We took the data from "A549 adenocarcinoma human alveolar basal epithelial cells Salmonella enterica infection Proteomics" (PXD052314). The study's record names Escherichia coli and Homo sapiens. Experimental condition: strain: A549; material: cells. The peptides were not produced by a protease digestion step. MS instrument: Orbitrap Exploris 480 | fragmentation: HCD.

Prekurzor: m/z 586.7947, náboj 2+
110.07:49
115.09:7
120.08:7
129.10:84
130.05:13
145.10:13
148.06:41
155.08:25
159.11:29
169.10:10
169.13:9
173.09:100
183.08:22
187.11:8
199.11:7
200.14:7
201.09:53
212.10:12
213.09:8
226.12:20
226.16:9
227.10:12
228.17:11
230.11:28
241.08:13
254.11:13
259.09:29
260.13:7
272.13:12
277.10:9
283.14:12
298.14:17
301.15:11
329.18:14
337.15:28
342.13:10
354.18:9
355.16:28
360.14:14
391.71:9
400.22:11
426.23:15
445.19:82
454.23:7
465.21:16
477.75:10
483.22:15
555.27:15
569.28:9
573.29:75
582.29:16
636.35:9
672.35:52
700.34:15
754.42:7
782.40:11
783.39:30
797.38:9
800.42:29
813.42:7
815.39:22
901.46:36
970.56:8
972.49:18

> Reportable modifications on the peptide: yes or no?
No reportable modification.

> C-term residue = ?
Residue: glutamate (E).

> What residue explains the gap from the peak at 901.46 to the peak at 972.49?
The gap comes to 71.03. The residue that fits is alanine (A), residue mass 71.04.

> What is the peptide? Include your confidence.
EAATQVKPAEE - 99%

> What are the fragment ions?
130.05 y1-18, 148.06 y1, 169.10 internal PA, 173.09 a2, 183.08 b2-18, 201.09 b2, 212.10 internal TQ-18, 226.16 internal KP, 228.17 internal VK, 230.11 internal TQ, 254.11 b3-18, 259.09 y2-18, 272.13 b3, 277.10 y2, 283.14 internal ATQ-18, 298.14 internal PAE, 301.15 internal ATQ, 329.18 internal TQV, 355.16 b4-18, 391.71 y7-18^2+, 400.22 internal ATQV, 426.23 internal KPAE, 445.19 y4, 477.75 y9-18^2+, 483.22 b5-18, 555.27 y5-18, 573.29 y5, 582.29 b6-18, 672.35 y6, 782.40 y7-18, 783.39 y7-17, 800.42 y7, 901.46 y8, 972.49 y9

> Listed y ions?
y1, y2, y4, y5, y6, y7, y8 and y9.

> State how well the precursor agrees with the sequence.
Taking 586.7933 as the calculated m/z, the error equals +2.4 ppm.

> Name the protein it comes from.
Dynactin subunit 3 (DCTN3, O75935, Homo sapiens), residues 176 to 186.

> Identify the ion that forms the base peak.
Identity of m/z 173.09: a2 - the first 2 residues (EA), charge 1+, minus CO.